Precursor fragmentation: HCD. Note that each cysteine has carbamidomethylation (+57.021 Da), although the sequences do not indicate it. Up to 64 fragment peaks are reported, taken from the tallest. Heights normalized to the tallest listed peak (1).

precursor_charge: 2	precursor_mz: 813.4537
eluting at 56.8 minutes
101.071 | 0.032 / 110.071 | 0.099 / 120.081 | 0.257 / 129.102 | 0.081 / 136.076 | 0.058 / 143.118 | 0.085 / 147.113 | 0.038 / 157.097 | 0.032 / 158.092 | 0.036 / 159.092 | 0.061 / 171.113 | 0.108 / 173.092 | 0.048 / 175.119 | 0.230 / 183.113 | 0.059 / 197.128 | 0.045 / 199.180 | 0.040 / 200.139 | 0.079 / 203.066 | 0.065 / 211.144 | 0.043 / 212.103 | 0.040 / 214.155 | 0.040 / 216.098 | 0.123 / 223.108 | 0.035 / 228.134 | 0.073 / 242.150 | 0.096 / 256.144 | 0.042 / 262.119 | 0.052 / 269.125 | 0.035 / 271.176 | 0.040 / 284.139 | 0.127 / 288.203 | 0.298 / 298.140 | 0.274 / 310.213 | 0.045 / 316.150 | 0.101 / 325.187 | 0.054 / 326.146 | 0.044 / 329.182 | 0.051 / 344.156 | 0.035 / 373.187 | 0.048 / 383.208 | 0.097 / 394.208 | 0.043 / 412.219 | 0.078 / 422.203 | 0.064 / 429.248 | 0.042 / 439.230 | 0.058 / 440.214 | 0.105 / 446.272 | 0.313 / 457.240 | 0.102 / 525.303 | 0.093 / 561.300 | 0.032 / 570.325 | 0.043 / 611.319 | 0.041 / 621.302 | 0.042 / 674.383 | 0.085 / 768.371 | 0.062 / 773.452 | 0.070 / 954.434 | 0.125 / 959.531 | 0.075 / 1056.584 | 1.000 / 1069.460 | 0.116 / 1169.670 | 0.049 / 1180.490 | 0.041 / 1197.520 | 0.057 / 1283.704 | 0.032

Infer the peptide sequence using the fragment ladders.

The precursor ion (m/z 813.4537, charge 2+) has a neutral mass of 1624.893 Da.

Series: y; read from: C-terminus; start: water plus a proton (19.018):
y1 175.119: +156.101 = R
y2 288.203: +113.084 = L/I
y4 446.272: +158.069 = perhaps A + S, or G + T (order unknown)
y5 561.300: +115.028 = D
y6 674.383: +113.083 = L/I
y7 773.452: +99.069 = V
y8 959.531: +186.079 = W
y9 1056.584: +97.053 = P
y10 1169.670: +113.086 = L/I
y11 1283.704: +114.034 = N
Remaining mass between the last y ion and MH+: 342.20 = perhaps R + W (order unknown)

b ions in order from the N-terminus, measured from a proton (1.007):
b2 171.113: +170.106 = perhaps A + V, or G + L/I (order unknown)
b3 242.150: +71.037 = A
b5 457.240: +215.090 = perhaps N + T, or Q + S (order unknown)
b6 570.325: +113.085 = L/I

Across the two ladders, b 242.150 to the complement of y 1283.704: 101.05 = T

From these steps alone: <gap 170.106>ATNLPWVLD<gap 158.069>LR. I and L are not distinguished.

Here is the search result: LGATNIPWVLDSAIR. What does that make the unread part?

170.106 Da is LG, whose residues add up to 170.106.
158.069 Da is SA, whose residues add up to 158.069.
The whole peptide comes to 1624.894 Da, against 1624.893 measured.

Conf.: 99%
What each peak is: a2 at 143.118, y1-NH3 at 158.092, W immonium at 159.092, b2 at 171.113, int AT at 173.092, y1 at 175.119, int NI-CO at 200.139, int DS at 203.066, int IP at 211.144, a3 at 214.155, int TN at 216.098, int NI at 228.134, b3 at 242.150, int PW-CO at 256.144, y2-NH3 at 271.176, int PW at 284.139, y2 at 288.203, int LDS-H2O at 298.140, int LDS at 316.150, b4-H2O at 325.187, int TNI at 329.182, int GATN at 344.156, int PWV at 383.208, y4-NH3 at 429.248, b5-H2O at 439.230, b5-NH3 at 440.214, y4 at 446.272, b5 at 457.240, y5 at 561.300, b6 at 570.325, int PWVLD at 611.319, y6 at 674.383, y7 at 773.452, y8 at 959.531, y9 at 1056.584, y10 at 1169.670, y11 at 1283.704